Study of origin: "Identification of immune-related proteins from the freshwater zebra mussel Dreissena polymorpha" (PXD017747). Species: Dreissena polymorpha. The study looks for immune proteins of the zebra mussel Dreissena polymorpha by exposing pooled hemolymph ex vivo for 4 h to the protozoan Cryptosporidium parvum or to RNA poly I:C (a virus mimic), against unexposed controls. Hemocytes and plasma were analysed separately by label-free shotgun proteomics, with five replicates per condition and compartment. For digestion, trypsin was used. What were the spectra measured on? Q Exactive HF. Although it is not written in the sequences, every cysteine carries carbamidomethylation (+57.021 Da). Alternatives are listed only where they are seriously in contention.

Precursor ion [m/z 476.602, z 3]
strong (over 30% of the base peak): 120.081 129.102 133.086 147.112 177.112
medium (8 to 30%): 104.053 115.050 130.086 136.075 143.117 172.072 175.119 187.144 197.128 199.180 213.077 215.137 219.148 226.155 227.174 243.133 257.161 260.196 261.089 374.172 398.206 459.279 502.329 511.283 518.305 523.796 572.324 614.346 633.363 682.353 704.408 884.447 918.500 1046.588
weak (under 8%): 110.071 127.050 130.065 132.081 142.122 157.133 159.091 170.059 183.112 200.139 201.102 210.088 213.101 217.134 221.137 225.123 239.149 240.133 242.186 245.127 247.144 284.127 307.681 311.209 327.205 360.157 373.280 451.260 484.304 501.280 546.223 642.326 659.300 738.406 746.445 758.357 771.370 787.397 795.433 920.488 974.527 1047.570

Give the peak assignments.
ion	m/z
y_1	147.112
y_2	260.196
y_3	373.280
y_3^2+	187.144
y_5	633.363
y_6	746.445
y_8	918.500
y_9	1046.588
y_9^2+	523.796
y_10^2+	572.324
b_2	115.050
b_3	172.072
b_8	682.353
b_9	795.433
y_1-H2O	129.102
y_1-NH3	130.086
y_2-H2O	242.186
b_6-NH3^2+	247.144
int. DLM	360.157
int. LME	374.172
int. PKGD	398.206
int. PKGDL	511.283
int. PKGDLM	642.326
Imm-M	104.053

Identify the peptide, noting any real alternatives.
GGGLPKGDLMELIK, confident, 99%

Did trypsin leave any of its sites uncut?
1 missed, following K6.